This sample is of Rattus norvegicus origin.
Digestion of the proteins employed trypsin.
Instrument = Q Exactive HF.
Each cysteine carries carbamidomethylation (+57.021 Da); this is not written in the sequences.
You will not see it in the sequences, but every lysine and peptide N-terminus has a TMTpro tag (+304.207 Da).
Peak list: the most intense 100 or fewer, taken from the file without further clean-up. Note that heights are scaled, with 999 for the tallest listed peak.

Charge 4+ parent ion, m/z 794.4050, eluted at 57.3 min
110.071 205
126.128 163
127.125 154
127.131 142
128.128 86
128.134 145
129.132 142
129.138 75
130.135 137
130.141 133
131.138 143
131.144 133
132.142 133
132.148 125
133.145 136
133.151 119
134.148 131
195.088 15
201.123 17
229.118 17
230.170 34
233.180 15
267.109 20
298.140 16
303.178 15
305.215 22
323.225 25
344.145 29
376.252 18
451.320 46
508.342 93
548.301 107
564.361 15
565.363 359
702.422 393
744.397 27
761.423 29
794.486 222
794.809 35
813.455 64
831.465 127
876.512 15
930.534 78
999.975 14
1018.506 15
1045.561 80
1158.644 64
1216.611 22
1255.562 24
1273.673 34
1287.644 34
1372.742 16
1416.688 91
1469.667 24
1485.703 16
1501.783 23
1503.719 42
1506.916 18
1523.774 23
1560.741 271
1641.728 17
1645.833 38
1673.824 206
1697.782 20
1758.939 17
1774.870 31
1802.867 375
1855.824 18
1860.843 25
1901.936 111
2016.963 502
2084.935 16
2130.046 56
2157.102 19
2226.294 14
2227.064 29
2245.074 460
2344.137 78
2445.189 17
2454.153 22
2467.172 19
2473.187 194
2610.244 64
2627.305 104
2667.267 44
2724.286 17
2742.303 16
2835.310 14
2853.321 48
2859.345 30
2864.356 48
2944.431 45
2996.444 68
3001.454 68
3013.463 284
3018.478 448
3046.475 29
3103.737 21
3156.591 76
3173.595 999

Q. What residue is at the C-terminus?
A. Lysine (K)

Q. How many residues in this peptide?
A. Residues: 25.

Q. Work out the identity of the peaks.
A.
imm H: 110.07
tag reporter: 126.13
tag reporter: 127.13
tag reporter: 127.13
tag reporter: 128.13
tag reporter: 128.13
tag reporter: 129.13
tag reporter: 129.14
tag reporter: 130.14
tag reporter: 130.14
tag reporter: 131.14
tag reporter: 131.14
tag reporter: 132.14
tag reporter: 132.15
tag reporter: 133.15
tag reporter: 133.15
tag reporter: 134.15
internal HG: 195.09
internal EV-CO: 201.12
internal EV: 229.12
internal EH: 267.11
cleaved tag: 305.22
internal EVD: 344.15
b1: 376.25
y1: 451.32
y2: 508.34
b3: 548.30
y3: 565.36
y4: 702.42
b5-NH3: 744.40
b5: 761.42
y5-H2O: 813.46
y5: 831.47
y6: 930.53
b17-H2O^2: 999.98
b7: 1018.51
y7: 1045.56
y8: 1158.64
b9: 1216.61
y9: 1273.67
b10: 1287.64
y10: 1372.74
b11: 1416.69
b12-H2O: 1485.70
y11: 1501.78
b12: 1503.72
b13: 1560.74
a14: 1645.83
b14: 1673.82
a15: 1774.87
b15: 1802.87
b16: 1901.94
b17: 2016.96
b18: 2130.05
y18: 2157.10
b19-H2O: 2227.06
b19: 2245.07
b20: 2344.14
a21: 2445.19
b21: 2473.19
b22: 2610.24
y22: 2627.31
b23: 2667.27
b24: 2724.29

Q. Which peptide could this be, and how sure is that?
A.
  AGDGRPCPTAESGIEVDIDVEHGGK	99%

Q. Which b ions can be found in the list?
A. b1, b3, b5, b7, b9, b10, b11, b12, b13, b14, b15, b16, b17, b18, b19, b20, b21, b22, b23 and b24.